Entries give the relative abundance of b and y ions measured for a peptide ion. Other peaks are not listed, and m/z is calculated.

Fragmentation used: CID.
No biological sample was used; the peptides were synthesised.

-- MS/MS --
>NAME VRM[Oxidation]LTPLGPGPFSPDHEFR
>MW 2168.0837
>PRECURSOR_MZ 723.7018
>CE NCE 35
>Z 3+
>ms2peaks
226.119 <2> <y3++>
256.177 <2> <b2+>
294.648 <7> <y4++>
309.176 <1> <b5++>
322.187 <18> <y2+>
352.162 <1> <y5++>
357.702 <3> <b6++>
400.688 <8> <y6++>
403.212 <1> <b3+>
414.244 <1> <b7++>
442.755 <6> <b8++>
444.204 <8> <y7++>
451.230 <5> <y3+>
491.281 <6> <b9++>
516.296 <7> <b4+>
517.738 <3> <y8++>
519.792 <11> <b10++>
566.265 <41> <y9++>
568.318 <4> <b11++>
588.289 <24> <y4+>
594.775 <10> <y10++>
617.344 <34> <b5+>
643.302 <100> <y11++>
671.812 <58> <y12++>
685.368 <21> <b13++>
703.316 <34> <y5+>
714.397 <43> <b6+>
728.354 <2> <y13++>
776.881 <21> <y14++>
791.408 <2> <b15++>
800.369 <53> <y6+>
827.405 <38> <y15++>
827.481 <38> <b7+>
859.938 <3> <b16++>
883.947 <4> <y16++>
884.502 <59> <b8+>
887.401 <26> <y7+>
924.459 <30> <b17++>
957.464 <7> <y17++>
981.555 <1> <b9+>
997.993 <6> <b18++>
1034.469 <9> <y8+>
1035.515 <4> <y18++>
1038.576 <21> <b10+>
1131.522 <26> <y9+>
1135.629 <1> <b11+>
1188.543 <11> <y10+>
1282.698 <4> <b12+>
1285.596 <4> <y11+>
1342.617 <3> <y12+>
1369.730 <2> <b13+>
1455.702 <1> <y13+>
1581.809 <1> <b15+>

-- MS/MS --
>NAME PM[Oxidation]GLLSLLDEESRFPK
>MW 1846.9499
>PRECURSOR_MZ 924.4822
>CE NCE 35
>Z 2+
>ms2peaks
302.117 <1> <b3+>
391.234 <1> <y3+>
415.201 <1> <b4+>
504.243 <1> <y8++>
528.285 <2> <b5+>
547.335 <1> <y4+>
560.785 <1> <y9++>
615.317 <1> <b6+>
617.327 <1> <y10++>
634.367 <2> <y5+>
660.843 <1> <y11++>
717.385 <1> <y12++>
728.401 <1> <b7+>
729.369 <1> <b13++>
763.410 <2> <y6+>
802.438 <3> <y14++>
802.903 <3> <b14++>
841.485 <2> <b8+>
851.429 <2> <b15++>
875.956 <2> <y15++>
892.452 <100> <y7+>
956.512 <3> <b9+>
1007.479 <2> <y8+>
1085.555 <1> <b10+>
1120.563 <3> <y9+>
1214.597 <1> <b11+>
1233.647 <2> <y10+>
1301.629 <1> <b12+>
1320.679 <2> <y11+>
1433.763 <1> <y12+>
1457.730 <1> <b13+>
1546.848 <1> <y13+>
1603.869 <1> <y14+>
1604.799 <2> <b14+>
1701.852 <1> <b15+>

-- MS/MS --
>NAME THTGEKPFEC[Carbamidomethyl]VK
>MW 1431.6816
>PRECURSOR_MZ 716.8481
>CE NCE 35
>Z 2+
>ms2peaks
239.114 <43> <b2+>
246.181 <3> <y2+>
327.664 <1> <b6++>
340.162 <18> <b3+>
376.190 <1> <b7++>
390.191 <1> <y6++>
397.183 <2> <b4+>
406.212 <20> <y3+>
449.725 <1> <b8++>
454.239 <4> <y7++>
514.246 <2> <b9++>
526.226 <24> <b5+>
535.254 <6> <y4+>
547.271 <4> <y9++>
594.261 <13> <b10++>
597.795 <66> <y10++>
643.795 <36> <b11++>
654.321 <33> <b6+>
666.324 <19> <y11++>
682.323 <7> <y5+>
751.373 <1> <b7+>
779.376 <74> <y6+>
898.442 <6> <b8+>
907.471 <40> <y7+>
1027.484 <20> <b9+>
1036.513 <8> <y8+>
1093.535 <70> <y9+>
1187.515 <9> <b10+>
1194.582 <100> <y10+>
1286.583 <16> <b11+>

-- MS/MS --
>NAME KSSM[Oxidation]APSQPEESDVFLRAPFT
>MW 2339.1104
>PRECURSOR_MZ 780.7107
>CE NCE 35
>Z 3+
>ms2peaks
261.123 <1> <b5++>
267.134 <1> <y2+>
296.166 <1> <y5++>
303.166 <1> <b3+>
353.165 <1> <b7++>
364.187 <11> <y3+>
417.195 <3> <b8++>
426.242 <2> <y7++>
435.224 <11> <y4+>
450.202 <1> <b4+>
521.239 <3> <b5+>
530.242 <2> <b10++>
533.290 <2> <y9++>
576.806 <2> <y10++>
591.325 <17> <y5+>
594.764 <5> <b11++>
618.292 <2> <b6+>
638.280 <3> <b12++>
641.327 <3> <y11++>
695.793 <9> <b13++>
704.409 <11> <y6+>
705.324 <7> <b7+>
745.327 <33> <b14++>
754.375 <13> <y13++>
818.862 <11> <b15++>
833.382 <8> <b8+>
851.477 <14> <y7+>
875.404 <20> <b16++>
930.435 <2> <b9+>
950.546 <4> <y8+>
953.454 <67> <b17++>
988.973 <100> <b18++>
1019.483 <2> <y18++>
1059.478 <3> <b10+>
1062.999 <1> <y19++>
1065.573 <2> <y9+>
1106.515 <1> <y20++>
1111.033 <8> <b20++>
1152.605 <2> <y10+>
1188.520 <2> <b11+>
1275.552 <1> <b12+>
1281.647 <1> <y11+>
1390.579 <1> <b13+>
1410.690 <1> <y12+>
1489.647 <1> <b14+>
1507.743 <1> <y13+>

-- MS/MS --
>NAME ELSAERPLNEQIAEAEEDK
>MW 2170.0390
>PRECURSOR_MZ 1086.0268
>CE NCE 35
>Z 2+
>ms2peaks
330.166 <3> <b3+>
391.182 <20> <y3+>
401.203 <5> <b4+>
516.746 <1> <y9++>
520.225 <23> <y4+>
530.246 <6> <b5+>
570.288 <3> <b10++>
581.267 <1> <y10++>
591.262 <88> <y5+>
638.289 <1> <y11++>
686.347 <46> <b6+>
690.859 <2> <b12++>
720.305 <43> <y6+>
726.378 <6> <b13++>
743.357 <4> <y13++>
783.400 <2> <b7+>
791.342 <96> <y7+>
821.408 <67> <y14++>
826.418 <8> <b15++>
890.939 <4> <b16++>
896.484 <25> <b8+>
904.426 <35> <y8+>
921.447 <24> <y16++>
955.461 <6> <b17++>
964.963 <42> <y17++>
1010.527 <22> <b9+>
1012.974 <18> <b18++>
1032.484 <29> <y9+>
1139.569 <51> <b10+>
1161.527 <14> <y10+>
1267.628 <41> <b11+>
1275.570 <16> <y11+>
1380.712 <96> <b12+>
1388.654 <3> <y12+>
1451.749 <62> <b13+>
1485.707 <49> <y13+>
1580.792 <100> <b14+>
1641.808 <6> <y14+>
1651.829 <36> <b15+>
1770.850 <1> <y15+>
1780.871 <35> <b16+>
1841.888 <1> <y16+>
1909.914 <21> <b17+>
1928.920 <2> <y17+>

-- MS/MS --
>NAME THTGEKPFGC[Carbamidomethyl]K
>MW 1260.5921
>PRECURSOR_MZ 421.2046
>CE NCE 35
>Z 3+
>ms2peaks
147.113 <2> <y1+>
154.075 <1> <y2++>
199.095 <1> <b4++>
239.114 <46> <b2+>
256.120 <1> <y4++>
304.647 <61> <y5++>
307.143 <1> <y2+>
327.664 <3> <b6++>
340.162 <6> <b3+>
364.165 <9> <y3+>
368.694 <3> <y6++>
376.190 <3> <b7++>
397.183 <2> <b4+>
433.215 <1> <y7++>
449.725 <2> <b8++>
461.726 <34> <y8++>
478.235 <2> <b9++>
511.233 <8> <y4+>
512.250 <100> <y9++>
526.226 <9> <b5+>
558.251 <8> <b10++>
580.779 <3> <y10++>
608.286 <22> <y5+>
654.321 <9> <b6+>
736.381 <1> <y6+>
865.424 <1> <y7+>
898.442 <1> <b8+>
922.445 <1> <y8+>

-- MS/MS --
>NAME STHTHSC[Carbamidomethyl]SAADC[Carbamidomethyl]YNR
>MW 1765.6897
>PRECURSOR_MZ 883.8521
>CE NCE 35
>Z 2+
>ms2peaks
326.146 <9> <b3+>
427.194 <14> <b4+>
435.182 <2> <y7++>
452.225 <4> <y3+>
485.196 <1> <b9++>
520.714 <2> <b10++>
564.253 <9> <b5+>
602.229 <4> <y10++>
612.256 <86> <y4+>
651.284 <4> <b6+>
727.283 <30> <y5+>
739.775 <8> <b13++>
789.812 <85> <y13++>
798.320 <19> <y6+>
869.357 <10> <y7+>
956.389 <14> <y8+>
969.384 <6> <b9+>
1040.421 <6> <b10+>
1116.420 <27> <y9+>
1155.448 <47> <b11+>
1203.452 <100> <y10+>
1340.511 <59> <y11+>
1441.558 <37> <y12+>
1592.585 <3> <b14+>

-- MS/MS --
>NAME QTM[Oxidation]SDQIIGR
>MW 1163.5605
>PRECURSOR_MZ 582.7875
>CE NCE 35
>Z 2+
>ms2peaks
175.119 <6> <y1+>
230.114 <4> <b2+>
232.140 <100> <y2+>
345.224 <84> <y3+>
351.201 <1> <y6++>
377.149 <4> <b3+>
458.309 <39> <y4+>
464.181 <2> <b4+>
468.234 <17> <y8++>
518.758 <10> <y9++>
586.367 <3> <y5+>
701.394 <16> <y6+>
707.266 <2> <b6+>
788.426 <36> <y7+>
820.351 <5> <b7+>
933.435 <10> <b8+>
935.461 <13> <y8+>
990.456 <3> <b9+>
1036.509 <1> <y9+>

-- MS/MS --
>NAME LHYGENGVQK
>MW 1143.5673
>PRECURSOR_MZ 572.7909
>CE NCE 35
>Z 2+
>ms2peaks
251.150 <40> <b2+>
273.156 <1> <y5++>
275.171 <1> <y2+>
357.664 <1> <b6++>
366.188 <1> <y7++>
374.240 <1> <y3+>
386.175 <1> <b7++>
414.214 <21> <b3+>
431.261 <1> <y4+>
435.709 <1> <b8++>
447.719 <1> <y8++>
471.235 <1> <b4+>
499.738 <1> <b9++>
516.249 <37> <y9++>
545.304 <5> <y5+>
600.278 <3> <b5+>
674.347 <2> <y6+>
714.321 <1> <b6+>
731.368 <30> <y7+>
771.342 <1> <b7+>
870.410 <4> <b8+>
894.432 <100> <y8+>
998.469 <5> <b9+>
1031.490 <1> <y9+>

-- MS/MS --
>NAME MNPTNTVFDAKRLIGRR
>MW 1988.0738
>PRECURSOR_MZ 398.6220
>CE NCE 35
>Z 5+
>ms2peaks
130.085 <1> <y3+++>
166.114 <1> <y2++>
175.119 <1> <y1+>
205.475 <1> <y5+++>
246.091 <7> <b2+>
251.166 <1> <y4++>
257.508 <1> <y6+++>
300.207 <1> <y7+++>
307.708 <1> <y5++>
323.886 <15> <y8+++>
331.220 <1> <y2+>
343.143 <1> <b3+>
362.228 <3> <y9+++>
385.759 <11> <y6++>
388.242 <3> <y3+>
411.251 <100> <y10+++>
444.274 <22> <y11+++>
449.806 <1> <y7++>
459.231 <1> <b12+++>
477.956 <13> <y12+++>
485.325 <1> <y8++>
496.926 <1> <b13+++>
515.971 <5> <y13+++>
534.620 <1> <b14+++>
542.839 <1> <y9++>
549.653 <1> <y14+++>
553.628 <1> <b15+++>
558.234 <1> <b5+>
610.292 <1> <b11++>
614.410 <1> <y5+>
616.373 <1> <y10++>
659.282 <6> <b6+>
665.907 <1> <y11++>
758.350 <1> <b7+>
773.452 <1> <y13++>
872.502 <1> <y15++>

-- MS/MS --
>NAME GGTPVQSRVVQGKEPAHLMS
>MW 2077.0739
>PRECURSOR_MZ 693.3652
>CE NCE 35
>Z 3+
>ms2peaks
216.098 <3> <b3+>
237.090 <4> <y2+>
244.120 <1> <y4++>
313.151 <1> <b4+>
328.165 <1> <y6++>
350.174 <3> <y3+>
392.209 <1> <b8++>
412.219 <3> <b5+>
441.743 <3> <b9++>
456.734 <2> <y8++>
485.245 <4> <y9++>
487.233 <5> <y4+>
491.277 <9> <b10++>
540.278 <11> <b6+>
549.274 <4> <y10++>
555.307 <7> <b11++>
558.270 <2> <y5+>
583.817 <4> <b12++>
598.808 <2> <y11++>
627.310 <9> <b7+>
647.865 <11> <b13++>
648.342 <1> <y12++>
655.323 <38> <y6+>
712.386 <23> <b14++>
726.393 <5> <y13++>
760.913 <2> <b15++>
769.909 <18> <y14++>
783.411 <2> <b8+>
784.366 <10> <y7+>
796.431 <9> <b16++>
833.938 <15> <y15++>
864.961 <93> <b17++>
882.479 <7> <b9+>
883.473 <23> <y16++>
912.461 <15> <y8+>
921.503 <49> <b18++>
931.999 <100> <y17++>
969.482 <12> <y9+>
981.548 <8> <b10+>
982.523 <6> <y18++>
987.023 <3> <b19++>
1097.541 <5> <y10+>
1109.606 <5> <b11+>
1166.628 <2> <b12+>
1196.609 <2> <y11+>
1294.723 <1> <b13+>
1295.678 <1> <y12+>
1423.765 <1> <b14+>

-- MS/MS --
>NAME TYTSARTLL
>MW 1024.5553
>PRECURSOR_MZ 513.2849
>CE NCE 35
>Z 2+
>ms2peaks
245.186 <3> <y2+>
265.118 <35> <b2+>
287.190 <1> <y5++>
330.706 <1> <y6++>
340.672 <1> <b6++>
346.234 <2> <y3+>
366.166 <9> <b3+>
381.229 <6> <y7++>
391.196 <2> <b7++>
447.738 <67> <b8++>
453.198 <3> <b4+>
462.761 <3> <y8++>
502.335 <6> <y4+>
524.235 <1> <b5+>
573.372 <8> <y5+>
660.404 <22> <y6+>
680.336 <6> <b6+>
761.452 <100> <y7+>
781.384 <6> <b7+>
894.468 <18> <b8+>
924.515 <1> <y8+>

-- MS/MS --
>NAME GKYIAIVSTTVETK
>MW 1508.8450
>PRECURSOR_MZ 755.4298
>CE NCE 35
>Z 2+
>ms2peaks
248.160 <6> <y2+>
349.187 <11> <b3+>
373.234 <1> <b7++>
377.203 <6> <y3+>
383.203 <1> <y7++>
462.271 <25> <b4+>
467.274 <1> <b9++>
476.271 <9> <y4+>
489.279 <1> <y9++>
533.308 <28> <b5+>
567.332 <1> <b11++>
577.319 <10> <y5+>
581.340 <1> <y11++>
646.392 <50> <b6+>
662.872 <4> <y12++>
678.367 <26> <y6+>
682.377 <2> <b13++>
726.919 <19> <y13++>
745.461 <34> <b7+>
765.399 <64> <y7+>
832.493 <19> <b8+>
864.467 <100> <y8+>
933.540 <6> <b9+>
977.551 <77> <y9+>
1034.588 <8> <b10+>
1048.589 <95> <y10+>
1133.656 <7> <b11+>
1161.672 <36> <y11+>
1262.699 <16> <b12+>
1324.736 <33> <y12+>
1363.747 <5> <b13+>